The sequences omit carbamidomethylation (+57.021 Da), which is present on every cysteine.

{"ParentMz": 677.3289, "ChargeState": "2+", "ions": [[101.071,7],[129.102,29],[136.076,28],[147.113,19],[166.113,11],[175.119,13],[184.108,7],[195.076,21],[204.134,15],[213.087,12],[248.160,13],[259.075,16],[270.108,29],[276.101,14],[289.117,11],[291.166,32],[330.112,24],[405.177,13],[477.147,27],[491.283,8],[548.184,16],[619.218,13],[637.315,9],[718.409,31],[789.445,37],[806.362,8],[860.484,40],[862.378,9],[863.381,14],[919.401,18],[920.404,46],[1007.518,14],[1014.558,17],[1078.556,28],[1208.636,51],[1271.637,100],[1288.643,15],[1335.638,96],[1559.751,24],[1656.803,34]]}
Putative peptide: QM(+15.99)AM(+15.99)AAINSLSGK
Probability correct: 99%
Monoisotopic mass: 1352.6428 Da; Error: +0.3 ppm; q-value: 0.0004; Measured neutral mass: 1352.643 Da
Interpreted peaks: y9 = 860.48, y8 = 789.45, y3 = 291.17, y7 = 718.41, y1-H2O = 129.10, y11 = 1078.56, b4-NH3 = 477.15, b3-NH3 = 330.11, y1 = 147.11, y11-CH4SO = 1014.56, b5-NH3 = 548.18, b2-NH3 = 259.08, y2 = 204.13, b8 = 863.38, y10 = 1007.52, b2 = 276.10, b6-NH3 = 619.22, y5 = 491.28, a1 = 101.07

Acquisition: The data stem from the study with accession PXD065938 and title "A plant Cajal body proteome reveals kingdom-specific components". Taxonomy: Nicotiana benthamiana. Sample details: material: leaf nuclear fractions and isolated Cajal bodies; extract: fluorescence-activated sorted nuclei and particles, crosslink reversed; method: label-free, Orbitrap Exploris 480, top20 HCD; pooled peak list. Digestion: trypsin. Where isotope peaks gave a fragment's charge, it was converted to its singly charged m/z.